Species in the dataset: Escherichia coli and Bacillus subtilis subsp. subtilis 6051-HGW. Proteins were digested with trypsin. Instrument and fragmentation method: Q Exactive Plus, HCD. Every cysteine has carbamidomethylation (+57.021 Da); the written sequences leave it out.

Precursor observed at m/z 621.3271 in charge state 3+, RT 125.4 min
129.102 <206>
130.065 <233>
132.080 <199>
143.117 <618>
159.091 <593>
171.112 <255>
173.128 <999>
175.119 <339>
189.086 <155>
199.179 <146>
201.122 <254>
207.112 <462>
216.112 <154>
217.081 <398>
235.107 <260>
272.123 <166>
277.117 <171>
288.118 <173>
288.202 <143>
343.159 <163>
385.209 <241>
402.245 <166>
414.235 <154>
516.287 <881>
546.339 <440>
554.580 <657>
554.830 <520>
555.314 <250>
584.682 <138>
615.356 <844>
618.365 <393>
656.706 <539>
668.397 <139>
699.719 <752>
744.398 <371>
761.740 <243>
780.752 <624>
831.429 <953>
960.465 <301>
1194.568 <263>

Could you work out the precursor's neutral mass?
A neutral mass of 1860.959 Da follows from (m/z − 1.00728) × 3.

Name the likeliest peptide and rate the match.
GLGDVLISFESEVNNIR, 99%

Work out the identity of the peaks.
143.117  a2
171.112  b2
175.119  y1
272.123  int GDV
288.202  y2
343.159  b4
385.209  int LGDV
402.245  y3
516.287  y4
555.314  b6
615.356  y5
668.397  b7
744.398  y6
831.429  y7
960.465  y8
1194.568  y10

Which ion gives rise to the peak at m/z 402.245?
The ion at m/z 402.245 is y3, corresponding to the last 3 residues (NIR), charge 1+.

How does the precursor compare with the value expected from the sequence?
The mass error is +0.7 ppm, as the calculated m/z is 621.3267.

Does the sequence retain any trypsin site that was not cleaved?
No missed cleavages.